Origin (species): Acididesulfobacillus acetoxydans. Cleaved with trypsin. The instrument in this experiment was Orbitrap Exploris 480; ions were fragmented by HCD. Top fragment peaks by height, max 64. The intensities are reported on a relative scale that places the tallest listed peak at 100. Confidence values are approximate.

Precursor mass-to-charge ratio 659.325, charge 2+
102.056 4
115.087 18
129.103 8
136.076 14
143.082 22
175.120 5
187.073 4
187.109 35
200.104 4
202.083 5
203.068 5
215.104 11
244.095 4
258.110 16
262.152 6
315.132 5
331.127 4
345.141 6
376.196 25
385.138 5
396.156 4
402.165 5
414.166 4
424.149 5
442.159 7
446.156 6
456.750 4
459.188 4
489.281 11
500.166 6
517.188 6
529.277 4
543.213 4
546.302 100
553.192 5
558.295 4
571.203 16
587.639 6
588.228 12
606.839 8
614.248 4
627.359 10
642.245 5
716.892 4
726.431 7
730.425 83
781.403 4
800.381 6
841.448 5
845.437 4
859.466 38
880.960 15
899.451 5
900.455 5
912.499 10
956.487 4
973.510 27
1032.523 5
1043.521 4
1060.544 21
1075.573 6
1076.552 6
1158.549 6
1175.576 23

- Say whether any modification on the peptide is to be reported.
  No, there is none to report.

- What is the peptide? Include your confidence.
  AADSNEALGINSR, 99%

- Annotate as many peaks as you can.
  102.056 E immonium, 115.087 a2, 143.082 b2, 175.120 y1, 187.073 internal AD, 202.083 internal SN, 203.068 internal DS, 244.095 internal NE, 258.110 b3, 262.152 y2, 315.132 internal NEA, 331.127 internal SNE, 345.141 b4, 376.196 y3, 402.165 internal SNEA, 442.159 b5-NH3, 446.156 internal DSNE, 459.188 b5, 489.281 y4, 529.277 y5-NH3, 546.302 y5, 571.203 b6-NH3, 588.228 b6, 642.245 b7-NH3, 730.425 y7, 859.466 y8, 956.487 y9-NH3, 973.510 y9, 1043.521 y10-NH3, 1060.544 y10, 1158.549 y11-NH3, 1175.576 y11
Probably mixed in: DVAQEKEVYGEVSQHKK [z=3] - 215.104 b2, 627.359 y5, 726.431 y6, 800.381 b7, 899.451 b8, 912.499 y8